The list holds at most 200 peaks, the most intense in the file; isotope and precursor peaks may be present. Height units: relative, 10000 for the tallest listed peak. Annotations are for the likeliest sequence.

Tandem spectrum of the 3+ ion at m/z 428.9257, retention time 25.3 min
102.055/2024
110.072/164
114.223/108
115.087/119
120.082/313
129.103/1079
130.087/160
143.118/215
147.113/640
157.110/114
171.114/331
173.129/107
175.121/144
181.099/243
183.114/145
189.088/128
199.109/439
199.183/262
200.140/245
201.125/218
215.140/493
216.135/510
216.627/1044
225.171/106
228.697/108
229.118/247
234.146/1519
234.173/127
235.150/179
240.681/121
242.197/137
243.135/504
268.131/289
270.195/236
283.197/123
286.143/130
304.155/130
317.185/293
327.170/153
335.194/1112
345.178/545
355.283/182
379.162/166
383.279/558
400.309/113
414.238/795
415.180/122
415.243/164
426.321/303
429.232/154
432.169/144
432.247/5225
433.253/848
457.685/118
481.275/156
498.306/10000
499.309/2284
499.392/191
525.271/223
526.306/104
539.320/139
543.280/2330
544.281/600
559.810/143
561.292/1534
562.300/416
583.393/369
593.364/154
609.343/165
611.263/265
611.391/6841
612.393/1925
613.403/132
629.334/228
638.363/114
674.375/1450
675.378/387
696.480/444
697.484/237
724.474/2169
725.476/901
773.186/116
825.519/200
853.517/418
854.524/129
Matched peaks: 102.055 immonium E, 129.103 y1-H2O+, 130.087 y1-NH3+, 147.113 y1+, 171.114 int. PT-CO, 181.099 int. PT-H2O, 189.088 int. TS, 199.109 int. PT, 201.125 int. ID-CO, 215.140 int. LE-CO, 216.135 y2-H2O+, 216.627 y4++, 229.118 int. ID, 234.146 y2+, 235.150 y2+ isotope, 242.197 a2+, 243.135 int. LE, 268.131 int. PTS-H2O, 270.195 b2+, 286.143 int. PTS, 317.185 y3-H2O+, 335.194 y3+, 355.283 a3+, 383.279 b3+, 414.238 y4-H2O+, 415.243 y4-H2O+ isotope, 432.247 y4+, 433.253 y4+ isotope, 481.275 b4-NH3+, 498.306 b4+, 499.309 b4+ isotope, 543.280 y5-H2O+, 544.281 y5-H2O+ isotope, 561.292 y5+, 562.300 y5+ isotope, 583.393 a5+, 611.391 b5+, 612.393 b5+ isotope, 674.375 y6+, 675.378 y6+ isotope, 696.480 a6+, 697.484 a6+ isotope, 724.474 b6+, 725.476 b6+ isotope, 825.519 a7+, 853.517 b7+, 854.524 b7+ isotope
Proposed sequence: RLIDILEPTSK
Match probability: 99%
Calculated mass: 1283.7449 Da | Mass error: +8.1 ppm | Matched intensity: 89% | Organism: Acididesulfobacillus acetoxydans | Precursor neutral mass: 1283.755 Da

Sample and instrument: The sample material stems from Acididesulfobacillus acetoxydans. Cells sonicated, proteins reduced, alkylated, captured by protein aggregation capture, trypsin digested, C8 cleanup; nanoLC EASY-nLC1000 C18 50 min gradient, Orbitrap Exploris 480 DDA, MaxQuant LFQ. Recorded for this sample: strain: DSM 29876; material: cells; medium: anoxic basal medium with glycerol and yeast extract; time: mid-exponential phase; treatment: sulfate as electron acceptor (20 mM sulfate). Proteins were digested with trypsin. Which instrument and fragmentation? Orbitrap Exploris 480 and HCD.